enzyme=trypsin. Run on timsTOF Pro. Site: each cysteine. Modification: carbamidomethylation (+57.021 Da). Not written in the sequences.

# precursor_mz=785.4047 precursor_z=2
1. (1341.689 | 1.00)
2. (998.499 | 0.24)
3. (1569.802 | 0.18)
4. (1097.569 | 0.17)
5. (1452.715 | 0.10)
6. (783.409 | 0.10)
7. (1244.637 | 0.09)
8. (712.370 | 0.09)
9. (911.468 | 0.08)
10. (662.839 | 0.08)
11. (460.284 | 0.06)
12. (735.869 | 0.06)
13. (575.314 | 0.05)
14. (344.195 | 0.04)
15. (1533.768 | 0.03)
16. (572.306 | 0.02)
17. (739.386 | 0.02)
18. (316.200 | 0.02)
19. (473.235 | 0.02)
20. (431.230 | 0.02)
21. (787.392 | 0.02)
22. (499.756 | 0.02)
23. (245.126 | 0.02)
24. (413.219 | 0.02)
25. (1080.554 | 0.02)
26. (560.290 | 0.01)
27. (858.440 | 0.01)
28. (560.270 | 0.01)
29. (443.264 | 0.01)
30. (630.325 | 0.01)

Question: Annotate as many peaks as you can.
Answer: {"1341.69": "y(12)", "998.50": "y(9)", "1569.80": "p", "1097.57": "y(10)", "1452.72": "y(13)-18", "783.41": "y(7)", "1244.64": "y(11)", "712.37": "y(6)", "911.47": "y(8)", "662.84": "y(12)-17^2", "460.28": "y(4)", "735.87": "y(13)^2", "575.31": "y(5)", "344.20": "int(PFV)", "572.31": "b(5)", "473.24": "b(4)", "431.23": "int(PFVS)", "787.39": "b(7)", "499.76": "y(9)^2", "245.13": "int(PF)", "858.44": "b(8)", "443.26": "y(4)-17", "630.33": "int(PFVSQA)"}

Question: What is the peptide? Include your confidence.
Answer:
- VEPFVSQAHDTAIR | 99%

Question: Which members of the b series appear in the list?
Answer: b4, b5, b7 and b8.

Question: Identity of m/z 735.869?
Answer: m/z 735.869 is y(13)^2: the last 13 residues (EPFVSQAHDTAIR), charge 2+.

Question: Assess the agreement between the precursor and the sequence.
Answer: theoretical_mz=785.4046; error=+0.1 ppm.